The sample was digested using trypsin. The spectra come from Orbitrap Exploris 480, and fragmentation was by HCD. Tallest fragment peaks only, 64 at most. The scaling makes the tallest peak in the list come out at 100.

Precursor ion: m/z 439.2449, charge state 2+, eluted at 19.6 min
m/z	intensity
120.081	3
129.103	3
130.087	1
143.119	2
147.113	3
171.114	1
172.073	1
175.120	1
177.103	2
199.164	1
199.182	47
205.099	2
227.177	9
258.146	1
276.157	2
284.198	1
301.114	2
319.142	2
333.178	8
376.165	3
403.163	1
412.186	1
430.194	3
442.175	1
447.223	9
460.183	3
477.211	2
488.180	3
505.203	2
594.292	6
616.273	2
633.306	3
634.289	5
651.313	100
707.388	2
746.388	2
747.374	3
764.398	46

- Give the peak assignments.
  [(147.11, "y1"), (276.16, "y2"), (333.18, "y3"), (447.22, "y4"), (594.29, "y5"), (651.31, "y6"), (764.40, "y7"), (227.18, "b2"), (284.20, "b3"), (129.10, "y1-H2O"), (130.09, "y1-NH3"), (258.15, "y2-H2O"), (430.19, "y4-NH3"), (633.31, "y6-H2O"), (634.29, "y6-NH3"), (746.39, "y7-H2O"), (747.37, "y7-NH3"), (199.18, "a2"), (143.12, "internal-LG-CO"), (171.11, "internal-LG"), (172.07, "internal-NG"), (177.10, "internal-GF-CO"), (205.10, "internal-GF"), (301.11, "internal-NGE"), (319.14, "internal-GFN"), (376.17, "internal-GFNG"), (120.08, "imm. F")]

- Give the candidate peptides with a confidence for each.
  ILGFNGEK, almost certain

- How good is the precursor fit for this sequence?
  theoretical_mz=439.2425; error=+5.4 ppm.

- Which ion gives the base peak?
  Assignment for m/z 651.313: y6, i.e. the last 6 residues (GFNGEK), charge 1+.